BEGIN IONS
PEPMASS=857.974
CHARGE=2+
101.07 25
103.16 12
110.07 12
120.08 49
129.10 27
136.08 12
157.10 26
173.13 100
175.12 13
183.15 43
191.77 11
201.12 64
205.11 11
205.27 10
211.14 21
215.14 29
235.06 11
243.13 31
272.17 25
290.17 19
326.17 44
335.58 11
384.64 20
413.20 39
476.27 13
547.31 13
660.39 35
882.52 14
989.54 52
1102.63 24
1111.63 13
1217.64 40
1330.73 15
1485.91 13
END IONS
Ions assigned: 290.17 [y2 +E[Methyl]K], 476.27 [y4 +SV], 547.31 [y5 +A], 660.39 [y6 +I], 989.54 [y9 +DTI], 1102.63 [y10 +I], 1330.73 [y12 +LD], 201.12 [b2 +TV], 129.10 [y1-H2O], 173.13 [a2], 326.17 [int PLD], 413.20 [int SPLD]
Candidate: TVSPLDIDTIIASVE[Methyl]K (0.90)
PTMs: methylation on E15
Calculated monoisotopic mass: 1713.9400 Da
Intensity explained: 50%
Bond coverage: 8 of 15
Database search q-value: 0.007
Protein's organism: Bacillus subtilis
Neutral mass: 1713.933 Da
Residues whose order the peaks leave open: T1-V2, S3-P4, L5-D6, D8-I10, S13-V14, E15-K16

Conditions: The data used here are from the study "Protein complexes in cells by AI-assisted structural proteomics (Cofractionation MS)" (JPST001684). The sample under study is from Bacillus subtilis subsp. subtilis str. 168. Experimental condition: strain: 168. The proteins had been digested by trypsin. The peptides were measured on Q Exactive.